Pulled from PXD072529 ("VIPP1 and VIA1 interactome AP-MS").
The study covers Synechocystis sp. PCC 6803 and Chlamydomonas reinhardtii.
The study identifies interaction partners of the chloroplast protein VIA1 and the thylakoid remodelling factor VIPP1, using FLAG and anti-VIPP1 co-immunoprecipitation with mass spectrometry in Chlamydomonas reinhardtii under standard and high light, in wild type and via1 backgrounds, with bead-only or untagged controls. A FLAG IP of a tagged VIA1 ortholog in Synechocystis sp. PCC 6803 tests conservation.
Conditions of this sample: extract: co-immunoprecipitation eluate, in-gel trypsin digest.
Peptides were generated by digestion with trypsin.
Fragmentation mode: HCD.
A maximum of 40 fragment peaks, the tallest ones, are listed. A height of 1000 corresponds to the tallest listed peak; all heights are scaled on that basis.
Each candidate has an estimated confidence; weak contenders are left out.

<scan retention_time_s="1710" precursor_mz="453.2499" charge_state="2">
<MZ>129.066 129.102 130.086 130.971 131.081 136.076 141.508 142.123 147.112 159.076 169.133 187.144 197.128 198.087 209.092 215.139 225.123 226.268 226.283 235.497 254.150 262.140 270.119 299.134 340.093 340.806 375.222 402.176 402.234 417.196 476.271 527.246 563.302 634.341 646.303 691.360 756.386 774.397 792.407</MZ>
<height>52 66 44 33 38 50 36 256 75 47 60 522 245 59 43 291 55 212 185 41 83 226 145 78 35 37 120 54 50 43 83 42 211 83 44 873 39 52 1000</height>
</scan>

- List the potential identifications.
  ITGASTLDK
Chance of being right: 0.99

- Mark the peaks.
  129.066 → int(GA)
129.102 → y1-H2O
130.086 → y1-NH3
131.081 → int(TG-CO)
147.112 → y1
159.076 → int(TG)
187.144 → a2
197.128 → b2-H2O
215.139 → b2
254.150 → b3-H2O
262.140 → y2
375.222 → y3
417.196 → int(STLD)
476.271 → y4
563.302 → y5
634.341 → y6
691.360 → y7
774.397 → y8-H2O
792.407 → y8

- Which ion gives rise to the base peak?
  The peak at m/z 792.407 is y8: the last 8 residues (TGASTLDK), charge 1+.

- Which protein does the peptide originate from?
  Uncharacterized protein (CHLRE_06g250100v5, A8HYV3, Chlamydomonas reinhardtii), residues 535 to 543 (not unique: other genes encoding it, 1).

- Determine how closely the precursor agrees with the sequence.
  Against the calculated m/z of 453.2506, the error is -1.5 ppm.

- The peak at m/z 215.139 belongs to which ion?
  m/z 215.139 is assigned as b2, that is, the first 2 residues (IT), charge 1+.